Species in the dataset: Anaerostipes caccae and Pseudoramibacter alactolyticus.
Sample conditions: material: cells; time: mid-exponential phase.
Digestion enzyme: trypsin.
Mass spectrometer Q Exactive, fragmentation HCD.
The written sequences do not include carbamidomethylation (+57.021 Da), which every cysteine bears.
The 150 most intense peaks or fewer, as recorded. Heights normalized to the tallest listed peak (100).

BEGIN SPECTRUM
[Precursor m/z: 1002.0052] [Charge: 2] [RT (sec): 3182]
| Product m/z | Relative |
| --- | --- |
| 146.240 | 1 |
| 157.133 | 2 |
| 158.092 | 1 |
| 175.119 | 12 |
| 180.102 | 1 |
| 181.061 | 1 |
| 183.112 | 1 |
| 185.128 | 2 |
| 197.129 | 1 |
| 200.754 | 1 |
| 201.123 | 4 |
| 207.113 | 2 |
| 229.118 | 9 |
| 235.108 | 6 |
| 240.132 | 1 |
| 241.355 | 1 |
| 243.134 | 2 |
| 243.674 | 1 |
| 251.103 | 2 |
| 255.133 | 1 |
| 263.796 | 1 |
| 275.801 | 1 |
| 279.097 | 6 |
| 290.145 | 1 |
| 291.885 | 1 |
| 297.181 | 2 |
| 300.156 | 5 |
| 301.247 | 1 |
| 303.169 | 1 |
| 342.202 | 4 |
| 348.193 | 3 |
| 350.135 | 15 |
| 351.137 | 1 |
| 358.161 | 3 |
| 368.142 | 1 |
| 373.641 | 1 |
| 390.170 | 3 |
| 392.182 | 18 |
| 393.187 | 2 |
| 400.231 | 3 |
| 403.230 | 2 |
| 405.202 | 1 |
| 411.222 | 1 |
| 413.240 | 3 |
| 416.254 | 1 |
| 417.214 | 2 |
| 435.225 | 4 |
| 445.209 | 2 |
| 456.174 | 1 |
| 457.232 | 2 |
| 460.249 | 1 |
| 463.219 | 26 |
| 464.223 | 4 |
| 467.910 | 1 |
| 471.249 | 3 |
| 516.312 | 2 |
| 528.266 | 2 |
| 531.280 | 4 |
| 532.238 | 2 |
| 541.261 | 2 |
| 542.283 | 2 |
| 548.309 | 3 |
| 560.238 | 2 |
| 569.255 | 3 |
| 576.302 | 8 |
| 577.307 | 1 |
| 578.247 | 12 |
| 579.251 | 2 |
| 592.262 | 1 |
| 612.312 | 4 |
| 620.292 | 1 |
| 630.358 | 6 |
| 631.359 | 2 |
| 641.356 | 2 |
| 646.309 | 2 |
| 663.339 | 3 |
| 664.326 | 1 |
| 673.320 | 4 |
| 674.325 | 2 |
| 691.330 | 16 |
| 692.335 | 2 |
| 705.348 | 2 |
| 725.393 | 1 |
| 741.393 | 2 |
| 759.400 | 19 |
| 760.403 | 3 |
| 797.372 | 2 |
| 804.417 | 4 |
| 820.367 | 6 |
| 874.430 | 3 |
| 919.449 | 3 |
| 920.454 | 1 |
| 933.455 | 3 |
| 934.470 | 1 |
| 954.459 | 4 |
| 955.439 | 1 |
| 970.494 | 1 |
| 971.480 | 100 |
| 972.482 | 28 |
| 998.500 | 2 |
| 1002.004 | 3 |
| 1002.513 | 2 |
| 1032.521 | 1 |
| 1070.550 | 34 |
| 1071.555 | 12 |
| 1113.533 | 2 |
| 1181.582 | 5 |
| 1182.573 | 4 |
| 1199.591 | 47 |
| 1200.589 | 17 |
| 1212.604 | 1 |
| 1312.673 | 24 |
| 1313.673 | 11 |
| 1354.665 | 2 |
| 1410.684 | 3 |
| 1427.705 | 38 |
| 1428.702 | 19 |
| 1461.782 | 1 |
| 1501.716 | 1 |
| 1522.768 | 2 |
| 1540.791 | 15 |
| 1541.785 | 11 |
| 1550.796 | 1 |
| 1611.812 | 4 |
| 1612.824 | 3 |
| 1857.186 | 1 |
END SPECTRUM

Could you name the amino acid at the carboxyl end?
Residue: arginine (R).

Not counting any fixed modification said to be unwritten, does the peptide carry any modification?
No modifications to list.

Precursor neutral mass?
First m/z − 1.00728, then × 2: 2001.996 Da.

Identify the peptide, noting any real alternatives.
{"IDYALDIEVPDENIIDR": "firm, 99%"}

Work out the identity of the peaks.
971.48 y8; 1199.59 y10; 1427.71 y12; 1070.55 y9; 972.48 y8 isotope; 463.22 b4; 1312.67 y11; 1428.70 y12 isotope; 759.40 y6; 392.18 b3; 1200.59 y10 isotope; 691.33 b6; 1540.79 y13; 350.14 internal DYA; 175.12 y1; 1071.56 y9 isotope; 1313.67 y11 isotope; 1541.79 y13 isotope; 229.12 b2; 576.30 b5; 279.10 internal DY; 235.11 internal YA; 630.36 y5; 1181.58 y10-H2O; 300.16 internal ALD; 1611.81 y14; 804.42 b7; 342.20 internal LDI; 673.32 b6-H2O; 464.22 b4 isotope; 435.23 a4; 954.46 y8-NH3; 201.12 a2; 760.40 y6 isotope; 933.46 b8; 548.31 a5; 569.26 internal PDENI; 348.19 internal YAL; 663.34 a6; 1002.00 precursor++; 874.43 y7; 413.24 internal ALDI; 1612.82 y14 isotope; 1410.68 y12-NH3; 358.16 internal DIE; 185.13 internal AL; 692.34 b6 isotope; 631.36 y5 isotope; 1002.51 precursor++ isotope; 741.39 y6-H2O; 674.33 b6-H2O isotope; 157.13 internal AL-CO; 243.13 internal IE; 445.21 b4-H2O; 393.19 b3 isotope; 251.10 internal DY-CO; 457.23 internal DIEV; 516.31 y4; 403.23 y3; 705.35 y12-H2O++; 207.11 internal YA-CO; 1522.77 y13-H2O; 290.15 y2; 577.31 b5 isotope; 351.14 internal DYA isotope; 456.17 internal PDEN; 1032.52 b9; 197.13 internal VP; 158.09 y1-NH3
Likely co-fragmented peptide: IM(+15.99)ELM(+15.99)AAVDSWIPDPQR [z=2] - 390.17 b3; 400.23 y3; 612.31 y5; 725.39 y6; 998.50 y8; 1113.53 y9; 1212.60 y10; 1501.72 y13